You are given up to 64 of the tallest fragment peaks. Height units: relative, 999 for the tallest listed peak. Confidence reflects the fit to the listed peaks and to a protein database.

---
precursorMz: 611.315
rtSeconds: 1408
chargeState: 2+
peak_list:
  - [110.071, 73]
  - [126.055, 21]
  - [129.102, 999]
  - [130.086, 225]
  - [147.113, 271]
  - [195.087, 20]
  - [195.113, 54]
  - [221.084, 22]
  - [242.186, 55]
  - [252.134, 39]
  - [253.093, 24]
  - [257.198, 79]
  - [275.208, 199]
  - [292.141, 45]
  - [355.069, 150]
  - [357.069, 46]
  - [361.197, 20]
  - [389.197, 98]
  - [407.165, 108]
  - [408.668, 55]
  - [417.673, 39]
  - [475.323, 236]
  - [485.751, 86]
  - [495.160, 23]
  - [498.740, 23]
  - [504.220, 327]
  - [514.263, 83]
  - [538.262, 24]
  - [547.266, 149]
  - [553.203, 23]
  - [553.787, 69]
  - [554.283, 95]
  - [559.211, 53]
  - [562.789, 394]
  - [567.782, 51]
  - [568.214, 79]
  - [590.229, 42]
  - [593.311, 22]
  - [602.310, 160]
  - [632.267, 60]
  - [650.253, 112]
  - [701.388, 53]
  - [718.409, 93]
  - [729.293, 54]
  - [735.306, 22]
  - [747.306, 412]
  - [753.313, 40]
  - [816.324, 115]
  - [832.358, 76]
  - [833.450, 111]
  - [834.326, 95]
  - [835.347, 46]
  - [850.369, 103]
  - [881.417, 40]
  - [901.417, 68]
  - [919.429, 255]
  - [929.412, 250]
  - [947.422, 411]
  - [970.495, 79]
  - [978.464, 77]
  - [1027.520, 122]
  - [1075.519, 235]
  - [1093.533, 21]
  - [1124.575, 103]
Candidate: PPGHDQDSLKK (confidence 0.99)
Modified residues: none; Molecular formula: C52H84N16O18; Protein: Golgi-associated PDZ and coiled-coil motif-containing protein (GOPC, Q9HD26); Species: Homo sapiens; Precursor neutral mass: 1220.615 Da
Interpreted peaks: 110.071 -> imm. H, 129.102 -> y1-H2O, 130.086 -> y1-NH3, 147.113 -> y1, 195.087 -> GH internal, 195.113 -> b2, 242.186 -> LK internal, 252.134 -> b3, 253.093 -> HD internal, 257.198 -> y2-H2O, 275.208 -> y2, 292.141 -> PGH internal, 361.197 -> a4, 389.197 -> b4, 407.165 -> PGHD internal, 408.668 -> b8-H2O²⁺, 417.673 -> b8²⁺, 475.323 -> y4, 485.751 -> y8²⁺, 504.220 -> b5, 514.263 -> y9²⁺, 538.262 -> b10²⁺, 553.787 -> y10-H2O²⁺, 562.789 -> y10²⁺, 602.310 -> precursor-H2O²⁺, 650.253 -> PGHDQD internal, 701.388 -> y6-NH3, 718.409 -> y6, 729.293 -> b7-H2O, 747.306 -> b7, 816.324 -> b8-H2O, 919.429 -> a9, 929.412 -> b9-H2O, 947.422 -> b9, 970.495 -> y8, 1027.520 -> y9, 1075.519 -> b10, 1124.575 -> y10

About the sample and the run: Derived from Homo sapiens. The fragments were produced by HCD.